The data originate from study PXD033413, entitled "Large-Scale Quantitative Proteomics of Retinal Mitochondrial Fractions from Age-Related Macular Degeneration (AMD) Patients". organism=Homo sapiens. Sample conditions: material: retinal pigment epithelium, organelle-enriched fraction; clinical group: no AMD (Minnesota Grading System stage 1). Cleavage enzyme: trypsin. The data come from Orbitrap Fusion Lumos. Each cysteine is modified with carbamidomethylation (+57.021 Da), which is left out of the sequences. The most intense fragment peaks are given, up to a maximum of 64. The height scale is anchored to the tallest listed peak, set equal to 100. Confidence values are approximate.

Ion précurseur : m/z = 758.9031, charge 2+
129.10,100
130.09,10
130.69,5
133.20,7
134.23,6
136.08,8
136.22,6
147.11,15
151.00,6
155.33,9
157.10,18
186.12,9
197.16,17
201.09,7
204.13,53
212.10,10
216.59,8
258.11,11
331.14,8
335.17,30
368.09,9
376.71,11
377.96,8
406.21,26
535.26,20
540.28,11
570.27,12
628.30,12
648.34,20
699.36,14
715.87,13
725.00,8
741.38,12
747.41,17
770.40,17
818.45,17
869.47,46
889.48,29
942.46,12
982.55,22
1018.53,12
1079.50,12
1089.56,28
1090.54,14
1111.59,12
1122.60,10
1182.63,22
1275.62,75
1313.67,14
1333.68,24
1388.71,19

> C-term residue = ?
Lysine, symbol K.

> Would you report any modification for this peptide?
No reportable modification.

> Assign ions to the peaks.
129.10 (y1-18) | 130.09 (y1-17) | 147.11 (y1) | 186.12 (y2-18) | 201.09 (int(EA)) | 204.13 (y2) | 258.11 (int(GEA)) | 335.17 (y3) | 376.71 (b8-18^2) | 406.21 (y4) | 535.26 (y5) | 648.34 (y6) | 699.36 (b7) | 747.41 (y7) | 770.40 (b8) | 818.45 (y8) | 869.47 (b9) | 889.48 (y9) | 982.55 (b10) | 1018.53 (y10) | 1089.56 (y11) | 1111.59 (b11) | 1182.63 (b12) | 1275.62 (y13) | 1313.67 (b13) | 1388.71 (y14)

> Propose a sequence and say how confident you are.
KIGEAEAAVIEAMGK (99%)

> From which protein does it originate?
Flotillin-2 (FLOT2, Q14254), residues 321 to 335.

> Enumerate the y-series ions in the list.
y1, y2, y3, y4, y5, y6, y7, y8, y9, y10, y11, y13 and y14.

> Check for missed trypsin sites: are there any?
1 in total, after K1.